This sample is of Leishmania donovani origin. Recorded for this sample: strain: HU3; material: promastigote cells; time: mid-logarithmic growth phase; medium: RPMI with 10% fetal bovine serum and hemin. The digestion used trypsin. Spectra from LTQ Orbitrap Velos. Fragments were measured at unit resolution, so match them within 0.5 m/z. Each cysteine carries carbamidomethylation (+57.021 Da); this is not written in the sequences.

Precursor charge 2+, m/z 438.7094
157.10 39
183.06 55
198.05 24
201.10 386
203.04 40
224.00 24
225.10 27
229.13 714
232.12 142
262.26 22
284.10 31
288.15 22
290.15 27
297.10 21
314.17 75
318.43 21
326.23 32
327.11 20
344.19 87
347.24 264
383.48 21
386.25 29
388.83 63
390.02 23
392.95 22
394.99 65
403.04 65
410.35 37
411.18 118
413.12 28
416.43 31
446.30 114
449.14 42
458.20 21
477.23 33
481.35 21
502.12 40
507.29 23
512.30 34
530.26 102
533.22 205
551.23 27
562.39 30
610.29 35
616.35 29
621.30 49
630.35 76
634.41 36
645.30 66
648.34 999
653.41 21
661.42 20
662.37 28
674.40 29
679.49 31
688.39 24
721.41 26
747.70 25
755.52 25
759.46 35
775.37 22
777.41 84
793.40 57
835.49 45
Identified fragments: 232.12 = y2, 347.24 = y3, 446.30 = y4, 533.22 = y5, 648.34 = y6, 777.41 = y7, 229.13 = b2, 344.19 = b3, 530.26 = b5, 645.30 = b6, 157.10 = y1-H2O, 630.35 = y6-H2O, 759.46 = y7-H2O, 326.23 = b3-H2O, 413.12 = b4-H2O, 512.30 = b5-H2O, 201.10 = a2
ID: VEDSVDGR (near certain, 99%)
Modifications: none; Elemental formula: C34H57N11O16; Calculated mass: 875.3985 Da; Precursor mass error: +6.6 ppm; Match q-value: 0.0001; From protein: Serine/threonine-protein phosphatase (CGC20_24540, A0A3S5H5F8); Residues: 72-79; Taxon: Leishmania donovani; Observed mass: 875.404 Da